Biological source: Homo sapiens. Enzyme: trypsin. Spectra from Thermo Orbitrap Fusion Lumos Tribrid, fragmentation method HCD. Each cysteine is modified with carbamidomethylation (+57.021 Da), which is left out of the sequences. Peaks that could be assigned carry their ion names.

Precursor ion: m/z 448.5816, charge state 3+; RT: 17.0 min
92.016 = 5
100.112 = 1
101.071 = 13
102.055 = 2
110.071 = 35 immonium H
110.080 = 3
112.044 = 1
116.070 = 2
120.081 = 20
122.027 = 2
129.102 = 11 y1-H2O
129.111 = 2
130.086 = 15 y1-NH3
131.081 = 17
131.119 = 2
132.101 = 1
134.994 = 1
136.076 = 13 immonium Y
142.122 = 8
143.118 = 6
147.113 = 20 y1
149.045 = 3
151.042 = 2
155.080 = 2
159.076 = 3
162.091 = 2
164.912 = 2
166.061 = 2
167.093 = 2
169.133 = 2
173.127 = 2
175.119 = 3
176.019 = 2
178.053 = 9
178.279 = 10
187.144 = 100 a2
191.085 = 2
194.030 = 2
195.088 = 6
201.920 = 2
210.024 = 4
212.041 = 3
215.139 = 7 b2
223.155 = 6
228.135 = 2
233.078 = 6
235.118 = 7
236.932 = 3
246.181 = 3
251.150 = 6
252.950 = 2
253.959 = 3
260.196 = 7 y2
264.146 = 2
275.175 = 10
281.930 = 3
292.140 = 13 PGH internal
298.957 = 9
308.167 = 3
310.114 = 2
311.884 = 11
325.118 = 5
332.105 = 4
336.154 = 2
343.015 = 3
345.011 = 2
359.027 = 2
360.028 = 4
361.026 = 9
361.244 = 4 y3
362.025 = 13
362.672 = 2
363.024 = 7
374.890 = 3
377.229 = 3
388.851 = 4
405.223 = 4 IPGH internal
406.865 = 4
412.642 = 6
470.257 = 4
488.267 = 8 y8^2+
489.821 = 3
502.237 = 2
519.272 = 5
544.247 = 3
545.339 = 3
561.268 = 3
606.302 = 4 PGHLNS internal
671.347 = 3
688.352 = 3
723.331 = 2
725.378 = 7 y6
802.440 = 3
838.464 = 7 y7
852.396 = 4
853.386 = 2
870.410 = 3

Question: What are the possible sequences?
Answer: TIPGHLNSYTIK
Conf.: secure